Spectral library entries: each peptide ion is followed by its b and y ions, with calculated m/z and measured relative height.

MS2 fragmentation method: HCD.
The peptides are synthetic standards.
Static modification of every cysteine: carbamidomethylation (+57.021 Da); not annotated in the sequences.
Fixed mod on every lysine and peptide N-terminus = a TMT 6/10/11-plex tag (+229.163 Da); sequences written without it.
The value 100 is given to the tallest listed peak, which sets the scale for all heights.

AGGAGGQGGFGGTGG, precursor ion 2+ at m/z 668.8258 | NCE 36
133.061: 12.0 [y2], 234.108: 16.0 [y3], 291.130: 3.0 [y4], 301.207: 11.0 [b1]
348.151: 5.0 [y5], 358.229: 7.0 [b2], 415.250: 10.0 [b3], 486.287: 30.0 [b4]
495.220: 2.0 [y6], 543.309: 26.0 [b5], 600.330: 31.0 [b6], 609.263: 2.0 [y8]
728.389: 51.0 [b7], 785.410: 29.0 [b8], 842.432: 100.0 [b9], 989.500: 25.0 [b10]
1046.522: 17.0 [b11], 1103.543: 7.0 [b12]

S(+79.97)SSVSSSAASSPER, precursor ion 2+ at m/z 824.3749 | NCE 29
175.119: 88.0 [y1], 304.162: 5.0 [y2], 397.169: 100.0 [b1], 401.214: 51.0 [y3]
484.201: 12.0 [b2], 488.246: 37.0 [y4], 575.278: 31.0 [y5], 646.315: 22.0 [y6]
670.301: 24.0 [b4], 717.353: 23.0 [y7], 804.385: 27.0 [y8], 891.417: 35.0 [y9]
978.449: 79.0 [y10], 1002.434: 7.0 [b8], 1073.471: 21.0 [b9], 1077.517: 32.0 [y11]
1160.503: 6.0 [b10], 1164.549: 28.0 [y12], 1251.581: 81.0 [y13], 1473.631: 14.0 [b13]

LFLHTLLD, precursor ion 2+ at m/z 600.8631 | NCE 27
247.129: 12.0 [y2], 343.254: 1.0 [b1], 360.213: 3.0 [y3], 370.736: 24.0 [b4(2+)]
421.260: 98.0 [b5(2+)], 461.261: 3.0 [y4], 477.802: 100.0 [b6(2+)], 490.323: 2.0 [b2]
534.344: 67.0 [b7(2+)], 598.320: 3.0 [y5], 603.407: 13.0 [b3], 740.466: 16.0 [b4]
841.513: 6.0 [b5], 954.597: 1.0 [b6]

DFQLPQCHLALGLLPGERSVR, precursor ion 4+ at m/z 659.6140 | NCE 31
175.119: 16.1 [y1], 259.164: 4.9 [y4(2+)], 345.197: 4.9 [b1], 361.219: 1.2 [y3]
400.722: 8.6 [y7(2+)], 457.264: 2.5 [y8(2+)], 492.266: 6.2 [b2], 506.635: 11.1 [y14(3+)]
513.806: 3.7 [y9(2+)], 517.320: 2.5 [y4], 542.317: 23.5 [y10(2+)], 559.979: 7.4 [y15(3+)]
598.859: 30.9 [y11(2+)], 620.324: 51.9 [b3], 628.308: 32.1 [b8(2+)], 634.378: 100.0 [y12(2+)]
635.016: 37.0 [y17(3+)], 672.711: 2.5 [y18(3+)], 684.850: 27.1 [b9(2+)], 690.920: 65.4 [y13(2+)]
715.397: 1.2 [y19(3+)], 720.369: 21.0 [b10(2+)], 733.408: 81.5 [b4], 759.449: 42.0 [y14(2+)]
776.911: 6.2 [b11(2+)], 800.437: 9.9 [y7], 805.422: 11.1 [b12(2+)], 821.112: 3.7 [b20(3+)]
830.461: 2.5 [b5], 839.464: 25.9 [y15(2+)], 861.964: 7.4 [b13(2+)], 903.494: 9.9 [y16(2+)]
913.521: 2.5 [y8], 918.506: 3.7 [b14(2+)], 952.020: 30.9 [y17(2+)], 958.520: 16.1 [b6]
1008.562: 2.5 [y18(2+)], 1118.550: 16.1 [b7]

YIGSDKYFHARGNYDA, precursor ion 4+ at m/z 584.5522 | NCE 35
205.082: 17.0 [y2], 393.234: 17.0 [b1], 452.207: 8.0 [y8(2+)], 506.318: 12.0 [b2]
523.954: 4.0 [b9(3+)], 547.633: 3.0 [b10(3+)], 561.832: 100.0 [b6(2+)], 563.339: 13.0 [b3]
599.666: 6.0 [b11(3+)], 607.273: 2.0 [y10(2+)], 618.674: 4.0 [b12(3+)], 643.363: 72.0 [b7(2+)]
648.325: 2.0 [y15(3+)], 650.371: 6.0 [b4], 656.688: 66.0 [b13(3+)], 711.042: 12.0 [b14(3+)]
716.897: 38.0 [b8(2+)], 749.385: 58.0 [b15(3+)], 765.398: 28.0 [b5], 766.348: 22.0 [y7]
785.427: 3.0 [b9(2+)], 820.945: 3.0 [b10(2+)], 903.407: 21.0 [y8], 984.528: 2.0 [b13(2+)]
1050.475: 4.0 [y9]

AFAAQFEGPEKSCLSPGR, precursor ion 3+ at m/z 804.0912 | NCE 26
175.119: 9.8 [y1], 301.207: 23.2 [b1], 329.193: 20.7 [y3], 416.225: 9.8 [y4]
448.276: 11.0 [b2], 519.313: 14.6 [b3], 529.309: 3.7 [y5], 567.319: 24.4 [y8(2+)]
590.350: 8.5 [b4], 680.366: 9.8 [y10(2+)], 689.340: 2.4 [y6], 708.877: 100.0 [y11(2+)]
718.409: 14.6 [b5], 773.398: 8.5 [y12(2+)], 776.372: 8.5 [y7], 817.951: 11.0 [b11(2+)]
846.932: 7.3 [y13(2+)], 861.467: 6.1 [b12(2+)], 865.477: 4.9 [b6], 910.962: 6.1 [y14(2+)]
941.482: 6.1 [b13(2+)], 946.480: 8.5 [y15(2+)], 981.999: 7.3 [y16(2+)], 994.520: 25.6 [b7]
998.024: 6.1 [b14(2+)], 1041.540: 19.5 [b15(2+)], 1051.541: 3.7 [b8], 1055.533: 9.8 [y17(2+)]
1118.577: 6.1 [b17(2+)]

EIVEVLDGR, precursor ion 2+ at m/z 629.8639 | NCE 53
175.119: 23.0 [y1], 232.140: 100.0 [y2], 347.167: 3.0 [y3], 359.213: 58.0 [b1]
460.251: 1.0 [y4], 472.297: 27.0 [b2], 559.320: 2.0 [y5], 571.365: 14.0 [b3]
700.408: 13.0 [b4]

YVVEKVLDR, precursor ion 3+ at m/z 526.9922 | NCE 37
175.119: 81.0 [y1], 290.146: 3.0 [y2], 393.234: 19.0 [b1], 403.230: 3.0 [y3]
430.282: 9.0 [y5(2+)], 492.302: 17.0 [b2], 494.803: 3.0 [y6(2+)], 502.298: 6.0 [y4]
539.339: 35.0 [b5(2+)], 544.337: 9.0 [y7(2+)], 588.873: 28.0 [b6(2+)], 591.370: 11.0 [b3]
593.871: 20.0 [y8(2+)], 645.415: 11.0 [b7(2+)], 702.929: 100.0 [b8(2+)], 720.413: 12.0 [b4]
988.599: 3.0 [y6], 1087.667: 6.0 [y7]

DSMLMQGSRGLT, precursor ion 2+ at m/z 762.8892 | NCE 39
120.066: 11.0 [y1], 233.150: 4.0 [y2], 345.197: 100.0 [b1], 432.229: 46.0 [b2]
533.304: 5.0 [y5], 563.270: 64.0 [b3], 590.326: 11.0 [y6], 618.307: 13.0 [b9(2+)]
646.818: 9.0 [b10(2+)], 676.354: 84.0 [b4], 703.360: 6.0 [b11(2+)], 718.384: 10.0 [y7]
807.394: 37.0 [b5], 849.425: 9.0 [y8], 935.453: 10.0 [b6], 962.509: 7.0 [y9]
992.474: 8.0 [b7], 1079.506: 9.0 [b8], 1093.549: 6.0 [y10], 1180.581: 27.0 [y11]

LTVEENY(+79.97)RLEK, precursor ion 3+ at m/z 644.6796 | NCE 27
343.254: 41.0 [b1], 376.276: 50.0 [y1], 444.302: 13.0 [b2], 505.318: 31.0 [y2]
509.270: 10.0 [y5(2+)], 543.370: 20.0 [b3], 566.292: 100.0 [y6(2+)], 630.813: 78.0 [y7(2+)]
657.818: 37.0 [b8(2+)], 672.413: 56.0 [b4], 695.334: 24.0 [y8(2+)], 714.360: 11.0 [b9(2+)]
744.868: 19.0 [y9(2+)], 778.882: 26.0 [b10(2+)], 795.392: 48.0 [y10(2+)], 801.456: 33.0 [b5]

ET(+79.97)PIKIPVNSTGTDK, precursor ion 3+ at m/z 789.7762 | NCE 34
359.213: 14.0 [b1], 376.276: 45.0 [y1], 491.303: 5.0 [y2], 540.227: 34.0 [b2]
554.314: 16.0 [b5(2+)], 574.311: 7.0 [y9(2+)], 592.350: 3.0 [y3], 610.856: 26.0 [b6(2+)]
649.372: 12.0 [y4], 708.917: 7.0 [b8(2+)], 750.419: 15.0 [y5], 765.938: 5.0 [b9(2+)]
809.482: 10.0 [y11(2+)], 837.452: 9.0 [y6], 866.024: 2.0 [y12(2+)], 914.551: 100.0 [y13(2+)]
951.494: 12.0 [y7], 996.526: 5.0 [b14(2+)], 1050.563: 3.0 [y8], 1107.622: 2.0 [b5]
1147.616: 27.0 [y9], 1260.700: 3.0 [y10]

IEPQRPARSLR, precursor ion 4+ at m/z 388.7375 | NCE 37
175.119: 44.0 [y1], 233.814: 3.0 [y6(3+)], 266.172: 3.0 [y4(2+)], 285.847: 2.0 [y7(3+)]
288.203: 9.0 [y2], 301.690: 5.0 [y5(2+)], 328.533: 3.0 [y8(3+)], 343.254: 100.0 [b1]
350.217: 62.0 [y6(2+)], 360.884: 95.0 [y9(3+)], 375.235: 21.0 [y3], 393.238: 10.0 [b8(3+)]
403.899: 9.0 [y10(3+)], 422.249: 5.0 [b9(3+)], 427.258: 6.0 [b5(2+)], 459.944: 5.0 [b10(3+)]
472.297: 93.0 [b2], 492.297: 3.0 [y8(2+)], 511.303: 13.0 [b7(2+)], 540.823: 19.0 [y9(2+)]
569.350: 5.0 [b3], 605.344: 12.0 [y10(2+)], 697.408: 3.0 [b4], 699.426: 5.0 [y6]

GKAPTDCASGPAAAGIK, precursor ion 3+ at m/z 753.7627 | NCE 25
322.728: 1.0 [b2(2+)], 358.247: 5.0 [b3(2+)], 376.276: 23.0 [y1], 428.776: 19.0 [y7(2+)]
457.287: 10.0 [y8(2+)], 489.360: 7.0 [y2], 500.803: 3.0 [y9(2+)], 514.811: 100.0 [b6(2+)]
536.322: 1.0 [y10(2+)], 546.381: 39.0 [y3], 594.826: 11.0 [b7(2+)], 616.337: 4.0 [y11(2+)]
617.418: 37.0 [y4], 630.345: 29.0 [b8(2+)], 644.450: 2.0 [b2], 673.861: 33.0 [b9(2+)]
688.456: 18.0 [y5], 702.371: 59.0 [b10(2+)], 715.487: 3.0 [b3], 759.493: 4.0 [y6]
772.901: 5.0 [y14(2+)], 786.416: 38.0 [b12(2+)], 821.935: 56.0 [b13(2+)], 856.545: 22.0 [y7]
857.453: 41.0 [b14(2+)], 885.964: 13.0 [b15(2+)], 913.567: 17.0 [y8], 942.506: 17.0 [b16(2+)]
1000.599: 13.0 [y9], 1028.614: 3.0 [b6], 1071.636: 3.0 [y10], 1188.645: 1.0 [b7]
1231.667: 30.0 [y11], 1259.682: 4.0 [b8], 1346.714: 6.0 [b9], 1403.735: 6.0 [b10]
1544.794: 1.0 [y14]